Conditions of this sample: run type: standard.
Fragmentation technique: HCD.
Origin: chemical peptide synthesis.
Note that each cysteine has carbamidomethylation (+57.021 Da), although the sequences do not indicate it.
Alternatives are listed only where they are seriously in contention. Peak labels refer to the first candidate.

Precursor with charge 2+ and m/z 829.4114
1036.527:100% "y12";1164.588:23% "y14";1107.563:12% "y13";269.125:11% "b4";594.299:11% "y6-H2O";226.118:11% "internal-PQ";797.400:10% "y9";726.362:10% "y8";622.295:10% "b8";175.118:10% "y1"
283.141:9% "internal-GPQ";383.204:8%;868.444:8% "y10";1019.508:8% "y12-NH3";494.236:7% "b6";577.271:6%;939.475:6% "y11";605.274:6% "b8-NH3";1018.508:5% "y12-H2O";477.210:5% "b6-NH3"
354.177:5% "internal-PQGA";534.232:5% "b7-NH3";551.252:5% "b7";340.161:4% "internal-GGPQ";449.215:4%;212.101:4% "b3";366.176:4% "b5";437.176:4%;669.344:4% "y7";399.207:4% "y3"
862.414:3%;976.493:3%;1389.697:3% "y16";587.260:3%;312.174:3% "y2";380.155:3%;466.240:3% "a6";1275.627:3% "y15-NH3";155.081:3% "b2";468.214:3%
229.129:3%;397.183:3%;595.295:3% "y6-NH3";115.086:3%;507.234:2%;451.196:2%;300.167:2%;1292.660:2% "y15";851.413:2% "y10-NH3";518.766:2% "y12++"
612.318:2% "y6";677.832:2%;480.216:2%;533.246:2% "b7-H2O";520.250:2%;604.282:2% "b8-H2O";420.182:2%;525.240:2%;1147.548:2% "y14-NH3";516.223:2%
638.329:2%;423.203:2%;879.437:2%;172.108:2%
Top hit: PGGGPQGAPAAAGGGGVSHR 0.99
Mods: none
Error: +0.1 ppm
Backbone bonds with an ion: 16 of 19
Observed mass: 1656.808 Da
Stretches of unproven order: P1-G2, G15-V17